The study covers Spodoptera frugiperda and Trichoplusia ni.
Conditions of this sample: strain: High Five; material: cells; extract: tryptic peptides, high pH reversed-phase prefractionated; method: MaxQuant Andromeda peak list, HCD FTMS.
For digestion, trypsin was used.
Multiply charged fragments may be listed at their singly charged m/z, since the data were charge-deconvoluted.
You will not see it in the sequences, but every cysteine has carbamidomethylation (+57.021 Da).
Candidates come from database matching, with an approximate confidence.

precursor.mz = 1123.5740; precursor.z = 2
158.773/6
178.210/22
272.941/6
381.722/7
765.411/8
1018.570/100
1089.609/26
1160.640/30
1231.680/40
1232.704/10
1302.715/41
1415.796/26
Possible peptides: {"DIGSADSNALAAAAPGVSVGYLAR": "90%"}
Elemental formula: C96H156N28O34; Calculated mass: 2245.1339 Da; Precursor error: -0.2 ppm; Intensity explained: 82%; Cleavages seen: 6 of 23; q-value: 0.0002; Protein match: Phosphorylase b kinase regulatory subunit (LOC113493277, A0A7E5VFB3); Location: 1038-1061; Observed mass: 2245.133 Da; Order not fixed by the main ion series: D1-A9, P15-R24
Matched peaks: y10 (1018.570) | y11 +A (1089.609) | y12 +A (1160.640) | y13 +A (1231.680) | y14 +A (1302.715) | y15 +L (1415.796)